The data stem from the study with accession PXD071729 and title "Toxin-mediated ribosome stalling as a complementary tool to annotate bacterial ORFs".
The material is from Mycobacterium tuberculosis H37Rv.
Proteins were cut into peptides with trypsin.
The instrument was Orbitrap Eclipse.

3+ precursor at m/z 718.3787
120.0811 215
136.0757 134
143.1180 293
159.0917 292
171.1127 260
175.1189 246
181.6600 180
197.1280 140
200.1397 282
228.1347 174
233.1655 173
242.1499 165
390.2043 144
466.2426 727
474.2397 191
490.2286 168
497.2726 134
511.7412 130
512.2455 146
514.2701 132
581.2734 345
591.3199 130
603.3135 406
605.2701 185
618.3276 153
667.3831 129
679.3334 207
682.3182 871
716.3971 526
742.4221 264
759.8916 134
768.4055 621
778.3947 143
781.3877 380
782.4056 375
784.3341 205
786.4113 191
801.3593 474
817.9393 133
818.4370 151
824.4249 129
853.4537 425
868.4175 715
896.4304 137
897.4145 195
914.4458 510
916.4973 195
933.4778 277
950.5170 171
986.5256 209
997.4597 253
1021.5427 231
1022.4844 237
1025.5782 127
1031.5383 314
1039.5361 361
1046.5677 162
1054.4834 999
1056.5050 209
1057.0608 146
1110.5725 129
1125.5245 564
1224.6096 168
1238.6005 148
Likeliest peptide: IGANYVPTLNAWADALQAHK (prob. 99%)
Modified residues: none
Chemical formula: C98H149N27O28
Calculated monoisotopic mass: 2152.1065 Da
Precursor mass error: +3.6 ppm
Ion assignments:
m/z 136.0757: immonium Y
m/z 143.1180: a2
m/z 159.0917: immonium W
m/z 171.1127: b2
m/z 242.1499: b3
m/z 466.2426: y4-NH3
m/z 497.2726: internal PTLNA
m/z 618.3276: b6
m/z 667.3831: y6
m/z 759.8916: y14-NH3^2
m/z 768.4055: y14^2
m/z 782.4056: y7
m/z 817.9393: y15^2
m/z 818.4370: y15^2 M+1
m/z 853.4537: y8
m/z 1039.5361: y9
m/z 1110.5725: y10
m/z 1224.6096: y11
Probably co-isolated: NLC[Carbamidomethyl]DLGAGLLAGESVTDGSFR (3+), giving y1 175.1189, b2 228.1347, y6 682.3182, y7 781.3877, b8 801.3593, y8 868.4175, b9 914.4458, y9 997.4597, y10 1054.4834, y11 1125.5245, y12 1238.6005